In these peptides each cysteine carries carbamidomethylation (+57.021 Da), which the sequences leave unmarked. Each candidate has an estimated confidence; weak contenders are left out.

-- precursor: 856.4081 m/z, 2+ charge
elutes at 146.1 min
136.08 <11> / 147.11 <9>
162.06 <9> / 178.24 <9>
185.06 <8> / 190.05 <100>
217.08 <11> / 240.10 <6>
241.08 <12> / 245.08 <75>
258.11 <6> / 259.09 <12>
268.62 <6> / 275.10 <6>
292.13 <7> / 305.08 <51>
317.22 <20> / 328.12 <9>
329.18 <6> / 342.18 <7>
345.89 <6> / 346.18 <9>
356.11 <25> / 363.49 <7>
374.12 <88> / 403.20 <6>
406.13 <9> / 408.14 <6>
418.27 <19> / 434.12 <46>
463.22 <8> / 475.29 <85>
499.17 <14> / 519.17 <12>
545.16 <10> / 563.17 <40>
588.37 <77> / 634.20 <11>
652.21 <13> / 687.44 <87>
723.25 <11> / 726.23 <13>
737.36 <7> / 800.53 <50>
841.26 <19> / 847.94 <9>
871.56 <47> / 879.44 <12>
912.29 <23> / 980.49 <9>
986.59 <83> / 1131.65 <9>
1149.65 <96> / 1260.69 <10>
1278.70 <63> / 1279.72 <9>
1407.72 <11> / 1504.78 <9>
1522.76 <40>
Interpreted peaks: Y immonium (136.08), y1 (147.11), a1 (162.06), b1 (190.05), internal DE-CO (217.08), b2-CH4SO (241.08), internal DE (245.08), internal EE (259.09), b2 (305.08), y3 (317.22), internal LGTG (329.18), internal DEE-H2O (356.11), internal DEE (374.12), a3 (406.13), internal EYD (408.14), y4 (418.27), b3 (434.12), internal YDAI (463.22), y5 (475.29), b4-CH4SO (499.17), b4-H2O (545.16), b4 (563.17), y6 (588.37), y7 (687.44), b5 (726.23), y8 (800.53), b6 (841.26), y9 (871.56), b7 (912.29), y10 (986.59), y11-H2O (1131.65), y11 (1149.65), y12-H2O (1260.69), y12 (1278.70), y14 (1522.76)
Peptide call: [Acetyl]-M[Oxidation]DEEYDAIVLGTGLK (0.99)
Modifications: acetylation on the N-terminus and oxidation on M1 | Molecular formula: C74H118N16O28S | Precursor error: -0.3 ppm | Intensity explained: 86% | Backbone bonds with an ion: 13 of 14 | Protein's organism: Caenorhabditis elegans | Measured neutral mass: 1710.802 Da | Order taken from the database: G13-L14

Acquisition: The sample analysed here came from Caenorhabditis elegans. Experimental condition: material: whole body; genotype: wild type; treatment: Escherichia coli OP50 (control); time: 12 h post L4 (young adult); medium: peptone-free medium plates. Digestion enzyme: trypsin. Setup: Orbitrap Fusion Lumos, HCD.